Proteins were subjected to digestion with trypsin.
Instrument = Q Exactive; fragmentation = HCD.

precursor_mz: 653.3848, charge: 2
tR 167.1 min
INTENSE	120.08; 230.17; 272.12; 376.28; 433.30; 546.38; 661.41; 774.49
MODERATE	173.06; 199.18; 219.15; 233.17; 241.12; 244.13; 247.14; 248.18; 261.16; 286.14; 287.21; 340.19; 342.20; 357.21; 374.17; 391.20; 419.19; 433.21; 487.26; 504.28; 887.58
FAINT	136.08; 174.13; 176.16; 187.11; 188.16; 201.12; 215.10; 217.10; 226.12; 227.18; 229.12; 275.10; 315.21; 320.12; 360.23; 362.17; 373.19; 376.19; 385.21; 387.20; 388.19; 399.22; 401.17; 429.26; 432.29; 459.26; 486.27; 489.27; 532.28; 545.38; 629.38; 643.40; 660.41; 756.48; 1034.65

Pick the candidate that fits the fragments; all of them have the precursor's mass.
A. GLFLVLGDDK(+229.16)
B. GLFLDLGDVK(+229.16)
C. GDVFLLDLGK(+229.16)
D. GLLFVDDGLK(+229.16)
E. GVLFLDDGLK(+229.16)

(C)
Ion types: b and y; matched: 1 for A, 1 for B, 11 for C, 3 for D and 3 for E.

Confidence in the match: very high, 99%
Fragment ions:
120.08 F immonium
173.06 b(2)
187.11 int(DV-CO)
199.18 int(LL-CO)
201.12 int(LD-CO)
215.10 int(DV)
219.15 int(VF-CO)
227.18 int(LL)
229.12 int(LD)
230.17 intact tag
233.17 int(FL-CO)
244.13 a(3)
247.14 int(VF)
261.16 int(FL)
272.12 b(3)
286.14 int(DLG)
342.20 int(LLD)
360.23 int(VFL)
362.17 int(DVF)
376.28 y(1)
391.20 a(4)
399.22 int(LDLG)
419.19 b(4)
433.30 y(2)
489.27 int(FLLD)
504.28 a(5)
532.28 b(5)
546.38 y(3)
643.40 y(4)-H2O
661.41 y(4)
756.48 y(5)-H2O
774.49 y(5)
887.58 y(6)
1034.65 y(7)